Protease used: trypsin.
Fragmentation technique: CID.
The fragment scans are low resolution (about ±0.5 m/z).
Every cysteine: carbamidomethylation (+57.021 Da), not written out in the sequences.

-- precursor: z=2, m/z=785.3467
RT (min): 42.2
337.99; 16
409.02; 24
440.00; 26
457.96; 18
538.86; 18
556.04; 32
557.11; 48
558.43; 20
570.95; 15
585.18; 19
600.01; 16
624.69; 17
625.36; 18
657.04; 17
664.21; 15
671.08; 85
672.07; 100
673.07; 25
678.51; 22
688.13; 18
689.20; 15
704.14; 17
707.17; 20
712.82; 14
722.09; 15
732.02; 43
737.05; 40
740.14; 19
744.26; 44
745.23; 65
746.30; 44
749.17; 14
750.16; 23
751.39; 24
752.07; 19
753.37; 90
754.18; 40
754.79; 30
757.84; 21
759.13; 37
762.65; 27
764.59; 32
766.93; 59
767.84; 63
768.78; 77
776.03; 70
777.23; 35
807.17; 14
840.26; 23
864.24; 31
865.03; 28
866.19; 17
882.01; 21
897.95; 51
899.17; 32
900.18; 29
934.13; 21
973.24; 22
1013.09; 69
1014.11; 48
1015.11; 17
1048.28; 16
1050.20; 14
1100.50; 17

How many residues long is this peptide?
The peptide has 14 residues.

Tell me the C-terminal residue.
Residue: arginine (R).

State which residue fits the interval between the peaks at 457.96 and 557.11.
For a gap of 99.15, the match is valine (V), with residue mass 99.07.

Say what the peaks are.
y2 337.99, y3 409.02, b5-18 440.00, b5 457.96, y4 556.04, b6 557.11, y5 671.08, b7 672.07, b7 M+1 673.07, y12^2+ 707.17, precursor-18^2+ 776.03, y8 1013.09, y8 M+1 1014.11

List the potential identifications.
VGADDVDNIDM(+15.99)AYR, 99%

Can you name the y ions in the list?
y2, y3, y4, y5, y8 and y12.

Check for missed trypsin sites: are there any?
There are none.

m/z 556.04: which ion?
The peak at m/z 556.04 comes from y4, that is, the last 4 residues (MAYR), charge 1+.

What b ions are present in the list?
b5, b6 and b7.